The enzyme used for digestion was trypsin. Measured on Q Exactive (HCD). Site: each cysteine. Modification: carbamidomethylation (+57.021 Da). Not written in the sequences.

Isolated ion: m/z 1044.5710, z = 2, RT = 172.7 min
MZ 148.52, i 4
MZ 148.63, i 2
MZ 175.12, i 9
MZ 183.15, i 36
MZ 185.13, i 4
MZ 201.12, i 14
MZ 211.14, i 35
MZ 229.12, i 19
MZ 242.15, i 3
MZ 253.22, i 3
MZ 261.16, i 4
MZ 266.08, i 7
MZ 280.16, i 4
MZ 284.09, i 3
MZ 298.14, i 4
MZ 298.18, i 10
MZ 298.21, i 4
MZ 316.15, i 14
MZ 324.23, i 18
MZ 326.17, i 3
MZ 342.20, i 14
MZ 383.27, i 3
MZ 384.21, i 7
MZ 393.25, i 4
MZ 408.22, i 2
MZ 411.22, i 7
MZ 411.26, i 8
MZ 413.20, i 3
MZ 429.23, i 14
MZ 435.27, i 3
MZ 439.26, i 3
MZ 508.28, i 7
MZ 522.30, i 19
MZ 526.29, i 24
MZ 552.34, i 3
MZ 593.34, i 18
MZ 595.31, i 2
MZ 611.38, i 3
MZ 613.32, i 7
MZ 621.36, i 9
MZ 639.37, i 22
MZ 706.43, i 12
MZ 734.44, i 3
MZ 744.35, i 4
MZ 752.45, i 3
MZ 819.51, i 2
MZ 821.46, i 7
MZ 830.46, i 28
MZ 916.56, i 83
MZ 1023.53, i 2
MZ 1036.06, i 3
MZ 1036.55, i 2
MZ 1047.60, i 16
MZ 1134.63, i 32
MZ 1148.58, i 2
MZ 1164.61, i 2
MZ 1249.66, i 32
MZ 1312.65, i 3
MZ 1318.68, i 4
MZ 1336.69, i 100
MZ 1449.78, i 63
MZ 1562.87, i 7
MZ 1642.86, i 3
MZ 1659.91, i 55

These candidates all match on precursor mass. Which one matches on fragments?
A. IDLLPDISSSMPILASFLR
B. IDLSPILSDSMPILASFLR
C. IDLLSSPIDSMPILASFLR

B, which is IDLSPILSDSMPILASFLR.

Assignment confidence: 99%
Annotated peaks: {"175.12": "y1", "435.27": "y3", "522.30": "y4", "593.34": "y5", "706.43": "y6", "819.51": "y7", "916.56": "y8", "1047.60": "y9", "1134.63": "y10", "1249.66": "y11", "1336.69": "y12", "1449.78": "y13", "1562.87": "y14", "1659.91": "y15", "830.46": "y15++", "229.12": "b2", "342.20": "b3", "429.23": "b4", "526.29": "b5", "639.37": "b6", "752.45": "b7", "1318.68": "y12-H2O", "821.46": "y15-H2O++", "411.22": "b4-H2O", "508.28": "b5-H2O", "621.36": "b6-H2O", "734.44": "b7-H2O", "1023.53": "b10-H2O", "201.12": "a2", "611.38": "a6", "1036.06": "p-NH3++", "183.15": "internal PI-CO", "185.13": "internal LA", "211.14": "internal PI", "280.16": "internal LSP-H2O", "298.14": "internal DLS-H2O", "298.18": "internal LSP", "298.21": "internal ILA", "316.15": "internal DLS", "324.23": "internal PIL", "411.26": "internal LSPI", "413.20": "internal DLSP", "613.32": "internal PILSDS"}